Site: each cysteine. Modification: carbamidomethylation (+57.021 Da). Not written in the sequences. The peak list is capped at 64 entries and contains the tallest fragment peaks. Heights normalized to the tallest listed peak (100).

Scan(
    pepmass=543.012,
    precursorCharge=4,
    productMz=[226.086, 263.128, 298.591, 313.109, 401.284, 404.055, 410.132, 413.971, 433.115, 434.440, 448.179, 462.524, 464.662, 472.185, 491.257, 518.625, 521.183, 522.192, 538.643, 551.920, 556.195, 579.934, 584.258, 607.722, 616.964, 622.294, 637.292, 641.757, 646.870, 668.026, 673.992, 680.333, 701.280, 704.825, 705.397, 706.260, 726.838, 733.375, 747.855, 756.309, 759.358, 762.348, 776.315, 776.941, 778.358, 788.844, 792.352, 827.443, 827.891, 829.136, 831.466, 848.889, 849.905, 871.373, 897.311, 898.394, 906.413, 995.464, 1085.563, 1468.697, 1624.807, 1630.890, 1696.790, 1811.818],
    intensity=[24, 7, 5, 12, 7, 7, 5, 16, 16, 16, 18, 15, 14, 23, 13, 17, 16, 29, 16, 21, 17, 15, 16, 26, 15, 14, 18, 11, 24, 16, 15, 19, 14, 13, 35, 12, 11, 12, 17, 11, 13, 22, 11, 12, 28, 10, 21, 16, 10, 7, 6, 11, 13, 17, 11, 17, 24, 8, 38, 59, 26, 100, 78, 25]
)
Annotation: none made
Best candidate: no confident match

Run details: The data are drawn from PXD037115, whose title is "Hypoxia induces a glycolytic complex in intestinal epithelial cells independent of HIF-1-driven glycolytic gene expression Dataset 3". Sample from Homo sapiens. The study asks how hypoxia promotes glycolysis beyond HIF-1-driven transcription of glycolytic enzymes. Rate-limiting glycolytic enzymes were immunoprecipitated from Caco-2 intestinal epithelial cells kept in normoxia or hypoxia (1% O2), and their interactomes were analysed by mass spectrometry. Recorded for this sample: strain: Caco-2; material: cells. For digestion, trypsin was used. The instrument used was Q Exactive. Processing: isotope clusters collapsed and converted to charge 1; other peaks left as measured.